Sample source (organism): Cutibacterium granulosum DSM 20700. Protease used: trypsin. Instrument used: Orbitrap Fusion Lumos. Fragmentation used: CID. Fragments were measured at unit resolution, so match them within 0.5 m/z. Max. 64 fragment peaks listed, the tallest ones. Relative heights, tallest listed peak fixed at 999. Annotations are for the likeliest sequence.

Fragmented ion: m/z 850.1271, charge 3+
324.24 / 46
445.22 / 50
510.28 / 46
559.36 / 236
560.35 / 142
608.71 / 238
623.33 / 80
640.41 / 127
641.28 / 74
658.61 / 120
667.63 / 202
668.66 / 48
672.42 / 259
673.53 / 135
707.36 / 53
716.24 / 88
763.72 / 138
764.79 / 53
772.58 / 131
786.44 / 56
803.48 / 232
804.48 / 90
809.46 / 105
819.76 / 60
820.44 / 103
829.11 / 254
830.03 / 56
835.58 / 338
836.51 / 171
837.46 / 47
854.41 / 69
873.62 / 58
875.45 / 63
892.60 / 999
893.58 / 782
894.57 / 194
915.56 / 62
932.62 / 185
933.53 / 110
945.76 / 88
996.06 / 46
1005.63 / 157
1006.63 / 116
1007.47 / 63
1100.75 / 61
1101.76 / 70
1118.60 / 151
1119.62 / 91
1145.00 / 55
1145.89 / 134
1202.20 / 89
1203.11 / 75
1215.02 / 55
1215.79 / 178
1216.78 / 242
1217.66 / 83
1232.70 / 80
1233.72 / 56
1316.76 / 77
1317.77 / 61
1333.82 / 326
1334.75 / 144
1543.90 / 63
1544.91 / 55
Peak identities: y(4)+ = 445.22, y(5)+ +N = 559.36, y(6)+ +L = 672.42, y(7)+ +Y = 835.58, y(8)+ +G = 892.60, y(9)+ +I = 1005.63, y(11)+ +PL = 1215.79, y(11)++ = 608.71, y(12)+ +T = 1316.76, y(16)++ = 873.62, b(6)+ = 640.41, b(7)+ +Y = 803.48, b(8)+ +E = 932.62, b(10)+ +SV = 1118.60, b(11)+ +N = 1232.70, b(12)+ +T = 1333.82, b(12)++ = 667.63, b(14)+ +PL = 1543.90, b(14)++ = 772.58, b(15)++ +I = 829.11, y(8)-NH3+ = 875.45, b(6)-NH3+ = 623.33, b(7)-NH3+ = 786.44, b(8)-NH3+ = 915.56, b(14)-H2O++ = 763.72, y(13)++ or b(13)++ = 716.24, y(6)+ 13C = 673.53, b(7)+ 13C = 804.48, y(7)+ 13C = 836.51, b(8)+ 13C = 933.53, y(9)+ 13C = 1006.63, b(10)+ 13C = 1119.62, b(11)+ 13C = 1233.72, y(12)+ 13C = 1317.77, b(12)+ 13C = 1334.75, b(14)+ 13C = 1544.91
Peptide call: LGIENLYESVNTPLIGYLNNAIK
Certainty: 99%
Elemental formula: C116H186N28O36
Precursor mass error: +0.4 ppm
Matched intensity: 66%
Cleavages seen: 12 of 22
Observed mass: 2547.359 Da
Order not shown by the fragments: L1-L6, S9-V10, P13-L14, N20-K23